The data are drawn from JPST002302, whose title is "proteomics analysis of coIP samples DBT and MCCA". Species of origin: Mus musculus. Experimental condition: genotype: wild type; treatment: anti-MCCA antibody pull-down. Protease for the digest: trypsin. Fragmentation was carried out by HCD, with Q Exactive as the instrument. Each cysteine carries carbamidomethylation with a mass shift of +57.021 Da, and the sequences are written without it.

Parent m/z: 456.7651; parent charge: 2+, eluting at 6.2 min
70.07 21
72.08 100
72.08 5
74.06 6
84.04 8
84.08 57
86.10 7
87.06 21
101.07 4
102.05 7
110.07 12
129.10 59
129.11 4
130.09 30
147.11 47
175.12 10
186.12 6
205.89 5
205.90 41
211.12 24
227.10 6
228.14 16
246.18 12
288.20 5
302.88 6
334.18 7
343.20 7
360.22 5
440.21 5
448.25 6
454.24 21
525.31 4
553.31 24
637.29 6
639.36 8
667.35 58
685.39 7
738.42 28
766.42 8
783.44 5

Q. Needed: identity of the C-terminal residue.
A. It is lysine (K).

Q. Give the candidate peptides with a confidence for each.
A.
1) ARPEVNVK | 99%

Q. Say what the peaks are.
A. 70.07 -> immonium P | 72.08 -> immonium V | 84.04 -> immonium E-H2O | 84.08 -> immonium K-NH3 | 87.06 -> immonium N | 102.05 -> immonium E | 129.10 -> y1-H2O | 130.09 -> y1-NH3 | 147.11 -> y1 | 211.12 -> b2-NH3 | 227.10 -> int PE | 228.14 -> b2 | 246.18 -> y2 | 334.18 -> b6(2+) | 343.20 -> y6(2+) | 360.22 -> y3 | 440.21 -> int PEVN | 448.25 -> precursor-NH3(2+) | 454.24 -> b4 | 525.31 -> a5 | 553.31 -> b5 | 639.36 -> a6 | 667.35 -> b6 | 685.39 -> y6 | 738.42 -> a7 | 766.42 -> b7

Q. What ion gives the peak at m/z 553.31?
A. You are looking at b5 at m/z 553.31, which corresponds to the first 5 residues (ARPEV), charge 1+.

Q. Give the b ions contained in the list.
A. b2, b4, b5, b6 and b7.

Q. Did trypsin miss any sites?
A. There are none.

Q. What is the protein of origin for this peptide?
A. Laminin subunit alpha-2 (Lama2, Q60675), residues 2479 to 2486.